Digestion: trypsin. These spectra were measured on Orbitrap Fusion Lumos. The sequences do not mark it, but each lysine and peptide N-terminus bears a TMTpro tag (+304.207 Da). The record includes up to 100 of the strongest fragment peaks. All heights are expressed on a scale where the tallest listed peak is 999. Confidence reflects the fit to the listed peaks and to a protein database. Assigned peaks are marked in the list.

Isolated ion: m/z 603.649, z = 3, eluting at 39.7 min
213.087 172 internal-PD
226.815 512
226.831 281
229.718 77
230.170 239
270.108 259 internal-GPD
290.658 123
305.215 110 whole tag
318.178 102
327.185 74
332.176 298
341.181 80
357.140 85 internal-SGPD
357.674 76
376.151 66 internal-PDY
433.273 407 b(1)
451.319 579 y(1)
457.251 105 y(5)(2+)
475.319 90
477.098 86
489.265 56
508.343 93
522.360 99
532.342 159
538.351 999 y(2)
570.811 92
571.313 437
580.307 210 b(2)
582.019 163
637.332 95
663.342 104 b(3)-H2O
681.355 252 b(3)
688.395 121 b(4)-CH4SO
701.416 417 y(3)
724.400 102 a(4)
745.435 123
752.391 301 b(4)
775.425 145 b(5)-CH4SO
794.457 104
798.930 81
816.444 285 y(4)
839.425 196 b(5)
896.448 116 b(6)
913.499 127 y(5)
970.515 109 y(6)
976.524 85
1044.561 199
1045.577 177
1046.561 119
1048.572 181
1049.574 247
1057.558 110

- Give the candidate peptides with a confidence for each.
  {"QM(ox)TASGPDYSK": 0.99}

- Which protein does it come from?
  Prepilin-type N-terminal cleavage/methylation domain-containing protein (Bd2724, Q6MJP6), residues 187 to 197.

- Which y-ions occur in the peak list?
  y1, y2, y3, y4, y5 and y6.